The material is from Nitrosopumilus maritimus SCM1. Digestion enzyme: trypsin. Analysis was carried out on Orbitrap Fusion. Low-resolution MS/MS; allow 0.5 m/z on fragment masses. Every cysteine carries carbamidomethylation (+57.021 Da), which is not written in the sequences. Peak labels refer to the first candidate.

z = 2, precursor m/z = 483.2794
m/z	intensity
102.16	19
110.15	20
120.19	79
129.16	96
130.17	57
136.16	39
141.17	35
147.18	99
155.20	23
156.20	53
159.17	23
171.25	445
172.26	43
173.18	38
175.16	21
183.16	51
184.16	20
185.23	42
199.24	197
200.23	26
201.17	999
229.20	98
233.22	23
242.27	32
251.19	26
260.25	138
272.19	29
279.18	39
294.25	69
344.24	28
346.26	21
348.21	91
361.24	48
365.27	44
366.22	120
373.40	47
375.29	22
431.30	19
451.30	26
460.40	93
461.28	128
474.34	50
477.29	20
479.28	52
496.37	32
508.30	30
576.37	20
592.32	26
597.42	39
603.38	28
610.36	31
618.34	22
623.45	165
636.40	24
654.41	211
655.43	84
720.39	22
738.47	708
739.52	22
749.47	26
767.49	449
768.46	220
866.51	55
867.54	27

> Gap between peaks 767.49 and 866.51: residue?
Gap of 99.02 observed, consistent with residue mass 99.07 for valine (V).

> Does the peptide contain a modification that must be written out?
Nope.

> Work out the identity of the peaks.
147.18	y1 +K
365.27	y3 +AF
496.37	y4 +M
597.42	y5 +T
654.41	y6 +G
767.49	y7 +I
866.51	y8 +V
199.24	b2 +VV
129.16	y1-H2O
348.21	y3-NH3
479.28	y4-NH3
636.40	y6-H2O
749.47	y7-H2O
171.25	a2
474.34	precursor-H2O²⁺
120.19	imm. F
655.43	y6 isotope
768.46	y7 isotope
867.54	y8 isotope

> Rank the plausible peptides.
1. VVIGTMAFK - firm

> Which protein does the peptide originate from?
1-(5-phosphoribosyl)-5-[(5-phosphoribosylamino)methylideneamino] imidazole-4-carboxamide isomerase (hisA, A9A5X1), residues 98 to 106.

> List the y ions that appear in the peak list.
y1, y3, y4, y5, y6, y7 and y8.

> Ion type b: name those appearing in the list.
b2.